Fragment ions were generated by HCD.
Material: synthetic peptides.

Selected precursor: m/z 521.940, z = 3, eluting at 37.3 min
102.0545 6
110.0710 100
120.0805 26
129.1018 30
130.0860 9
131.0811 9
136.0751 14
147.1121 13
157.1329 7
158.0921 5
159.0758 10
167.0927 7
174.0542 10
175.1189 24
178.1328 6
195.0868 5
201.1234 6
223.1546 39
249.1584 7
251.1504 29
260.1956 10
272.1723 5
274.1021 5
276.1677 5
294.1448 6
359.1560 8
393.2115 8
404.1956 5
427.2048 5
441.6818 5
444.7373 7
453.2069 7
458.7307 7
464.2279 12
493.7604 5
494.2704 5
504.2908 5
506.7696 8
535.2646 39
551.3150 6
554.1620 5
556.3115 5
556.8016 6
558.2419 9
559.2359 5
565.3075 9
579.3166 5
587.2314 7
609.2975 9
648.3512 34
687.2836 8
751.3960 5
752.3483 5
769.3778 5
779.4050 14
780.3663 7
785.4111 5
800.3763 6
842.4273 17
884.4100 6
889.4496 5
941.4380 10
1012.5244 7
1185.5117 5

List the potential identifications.
1. HLSDVGIGHLAGMTR (0.99)

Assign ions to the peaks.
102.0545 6 n/a
110.0710 100 imm(H)
120.0805 26 n/a
129.1018 30 n/a
130.0860 9 n/a
131.0811 9 n/a
136.0751 14 n/a
147.1121 13 n/a
157.1329 7 n/a
158.0921 5 y1-NH3
159.0758 10 n/a
167.0927 7 internal GH-CO
174.0542 10 n/a
175.1189 24 y1
178.1328 6 n/a
195.0868 5 internal GH
201.1234 6 internal LS
223.1546 39 a2
249.1584 7 n/a
251.1504 29 b2
260.1956 10 n/a
272.1723 5 n/a
274.1021 5 n/a
276.1677 5 y2
294.1448 6 n/a
359.1560 8 internal SDVG
393.2115 8 y7^2
404.1956 5 n/a
427.2048 5 n/a
441.6818 5 n/a
444.7373 7 n/a
453.2069 7 b4
458.7307 7 b9^2
464.2279 12 y4
493.7604 5 n/a
494.2704 5 n/a
504.2908 5 n/a
506.7696 8 y10^2
535.2646 39 y5
551.3150 6 n/a
554.1620 5 n/a
556.3115 5 y11^2
556.8016 6 n/a
558.2419 9 n/a
559.2359 5 n/a
565.3075 9 n/a
579.3166 5 b12^2
587.2314 7 n/a
609.2975 9 b6
648.3512 34 y6
687.2836 8 n/a
751.3960 5 n/a
752.3483 5 n/a
769.3778 5 n/a
779.4050 14 b8
780.3663 7 n/a
785.4111 5 y7
800.3763 6 n/a
842.4273 17 y8
884.4100 6 n/a
889.4496 5 n/a
941.4380 10 n/a
1012.5244 7 y10
1185.5117 5 n/a

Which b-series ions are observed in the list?
b2, b4, b6, b8, b9 and b12.